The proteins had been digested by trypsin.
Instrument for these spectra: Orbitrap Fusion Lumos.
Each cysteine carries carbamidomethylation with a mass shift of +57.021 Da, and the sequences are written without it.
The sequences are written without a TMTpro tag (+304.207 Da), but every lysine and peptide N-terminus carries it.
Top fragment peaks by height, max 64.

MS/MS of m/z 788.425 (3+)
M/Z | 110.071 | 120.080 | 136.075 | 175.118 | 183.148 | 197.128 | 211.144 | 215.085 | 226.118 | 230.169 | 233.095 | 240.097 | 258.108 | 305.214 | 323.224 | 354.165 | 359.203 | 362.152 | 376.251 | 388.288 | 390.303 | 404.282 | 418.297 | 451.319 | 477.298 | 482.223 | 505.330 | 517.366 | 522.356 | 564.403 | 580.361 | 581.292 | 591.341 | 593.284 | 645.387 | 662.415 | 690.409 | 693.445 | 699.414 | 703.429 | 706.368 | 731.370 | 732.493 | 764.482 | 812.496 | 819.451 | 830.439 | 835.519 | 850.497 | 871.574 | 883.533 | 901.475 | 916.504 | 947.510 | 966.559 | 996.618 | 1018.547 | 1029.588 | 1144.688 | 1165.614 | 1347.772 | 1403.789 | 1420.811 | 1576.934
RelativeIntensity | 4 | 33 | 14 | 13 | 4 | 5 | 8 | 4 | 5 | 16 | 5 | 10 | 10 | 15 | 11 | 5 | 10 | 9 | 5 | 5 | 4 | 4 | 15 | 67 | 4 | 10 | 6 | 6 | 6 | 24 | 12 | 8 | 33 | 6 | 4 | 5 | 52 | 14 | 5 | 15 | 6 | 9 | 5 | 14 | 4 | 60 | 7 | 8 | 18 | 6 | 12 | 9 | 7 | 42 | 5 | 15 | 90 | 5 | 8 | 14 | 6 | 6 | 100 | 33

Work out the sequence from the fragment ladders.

The precursor, m/z 788.425 with charge state 3+, has neutral mass 2362.253 Da.

Here is the y series, read from the C-terminus and starting from water plus a proton (19.018):
y1 451.319: +432.301 = K(+304.21)
y2 564.403: +113.084 = L/I
y3 693.445: +129.042 = E
y4 764.482: +71.037 = A
y5 835.519: +71.037 = A
y6 966.559: +131.040 = M
Going from the last y ion to the whole peptide (MH+): 1396.70 = residues not identified by this step

Starting from a proton (1.007), the b series reads from the N-terminus:
b1 376.251: +375.244 = A with the terminal +304.21
b2 477.298: +101.047 = T
b3 591.341: +114.043 = N
b4 690.409: +99.068 = V
b5 819.451: +129.042 = E
b6 947.510: +128.059 = Q
b7 1018.547: +71.037 = A
b8 1165.614: +147.067 = F

Between the cleavages of b 1165.614 and y 966.559, by the precursor mass: 232.09 = a gap consistent with M + T

Reading, N- to C-terminus: ATNVEQAF[232.09 Da]MAAELK (unresolved stretches are given as masses). Leu and Ile weigh the same, so both are written L.

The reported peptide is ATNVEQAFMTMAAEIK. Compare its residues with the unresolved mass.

- MT: calculated 232.088, observed 232.09
The whole peptide comes to 2362.252 Da, against 2362.253 measured.

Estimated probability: 99%
Fragment annotation:
1018.547  b7
451.319  y1
819.451  b5
690.409  b4
947.510  b6
120.080  imm(F)
591.341  b3
564.403  y2
305.214  intact tag
693.445  y3
764.482  y4
1165.614  b8
258.108  internal EQ
240.097  internal EQ-18
835.519  y5
233.095  internal MT
662.415  a4
376.251  b1
966.559  y6
477.298  b2
215.085  internal MT-18